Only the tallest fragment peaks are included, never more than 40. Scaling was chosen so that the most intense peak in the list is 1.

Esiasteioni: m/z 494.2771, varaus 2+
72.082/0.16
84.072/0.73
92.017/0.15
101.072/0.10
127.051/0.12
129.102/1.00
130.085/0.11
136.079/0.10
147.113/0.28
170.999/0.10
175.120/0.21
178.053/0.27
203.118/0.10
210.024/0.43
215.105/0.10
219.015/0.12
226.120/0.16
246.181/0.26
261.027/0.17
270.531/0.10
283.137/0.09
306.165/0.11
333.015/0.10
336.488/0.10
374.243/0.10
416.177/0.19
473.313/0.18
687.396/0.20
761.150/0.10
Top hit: GDKDVVQVK
Confidence in the match: firm, 99%
PTMs: none
Chemical formula: C42H74N12O15
Theoretical neutral mass: 986.5397 Da
Share of listed intensity explained: 45%
Protein: Tryptophan synthase beta chain (trpB, Q97P32)
Organism: Streptococcus pneumoniae
Fragment assignments:
72.082: imm. V
101.072: imm. Q
129.102: y1-H2O
130.085: y1-NH3
147.113: y1
246.181: y2
283.137: b3-H2O
374.243: y3
416.177: b4
473.313: y4
687.396: y6

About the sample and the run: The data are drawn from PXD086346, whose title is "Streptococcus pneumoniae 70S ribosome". Derived from Streptococcus pneumoniae TIGR4. The sample: strain: TIGR4; material: purified 70S ribosome; extract: in-gel trypsin digest, three gel slices. The protein sample was treated with trypsin for digestion. The instrument used was Q Exactive HF.